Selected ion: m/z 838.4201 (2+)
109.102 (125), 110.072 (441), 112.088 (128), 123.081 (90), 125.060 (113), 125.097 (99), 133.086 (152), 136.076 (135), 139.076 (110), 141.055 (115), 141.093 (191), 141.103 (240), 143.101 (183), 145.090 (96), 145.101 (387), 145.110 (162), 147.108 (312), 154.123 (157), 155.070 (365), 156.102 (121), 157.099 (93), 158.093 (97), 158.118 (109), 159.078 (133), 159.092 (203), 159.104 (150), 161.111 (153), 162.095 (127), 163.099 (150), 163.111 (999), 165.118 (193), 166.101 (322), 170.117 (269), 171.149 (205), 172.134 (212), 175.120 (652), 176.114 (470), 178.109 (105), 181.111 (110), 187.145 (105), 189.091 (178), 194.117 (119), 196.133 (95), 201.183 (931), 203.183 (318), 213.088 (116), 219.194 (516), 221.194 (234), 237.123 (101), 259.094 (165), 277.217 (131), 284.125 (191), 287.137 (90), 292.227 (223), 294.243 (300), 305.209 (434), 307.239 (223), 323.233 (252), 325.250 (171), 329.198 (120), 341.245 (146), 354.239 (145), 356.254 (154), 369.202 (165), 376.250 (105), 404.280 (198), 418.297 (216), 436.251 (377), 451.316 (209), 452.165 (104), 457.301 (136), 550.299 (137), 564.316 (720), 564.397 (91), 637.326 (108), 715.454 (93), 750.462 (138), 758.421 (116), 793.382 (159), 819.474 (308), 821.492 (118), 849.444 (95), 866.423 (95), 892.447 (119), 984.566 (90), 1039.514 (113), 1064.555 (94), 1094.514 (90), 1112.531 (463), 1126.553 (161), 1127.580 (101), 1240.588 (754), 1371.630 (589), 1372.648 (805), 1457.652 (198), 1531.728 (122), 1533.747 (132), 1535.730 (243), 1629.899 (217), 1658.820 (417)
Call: [+304.2054]-MNSFVNDIFER [99%]
Chemical formula: C67[13C]7H114N19[15N]O22S
Theoretical neutral mass: 1674.8342 Da
Bonds covered: 7 of 10
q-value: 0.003
Specificity: one end was not made by the enzyme
Stretches of unproven order: N6-D7, I8-E10
Explained peaks: [(112.088, "imm R-NH3"), (158.093, "y1-NH3"), (175.120, "y1"), (287.137, "y2-NH3"), (305.209, "cleaved tag"), (436.251, "b1"), (550.299, "b2"), (564.316, "y4"), (637.326, "b3"), (793.382, "y6"), (866.423, "b5-NH3"), (892.447, "y7"), (1039.514, "y8"), (1094.514, "b7-H2O"), (1112.531, "b7"), (1126.553, "y9"), (1240.588, "y10")]

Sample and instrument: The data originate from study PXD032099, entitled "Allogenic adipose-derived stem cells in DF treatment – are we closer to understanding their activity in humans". The sample originates from Homo sapiens. Sample conditions: material: wound scraping; clinical group: neuropathic diabetic foot ulcer. The proteins were cleaved with trypsin. Mass spectrometer: Q Exactive. These are deconvoluted peaks, so an ion of higher charge, the precursor included, can appear at its 1+ m/z.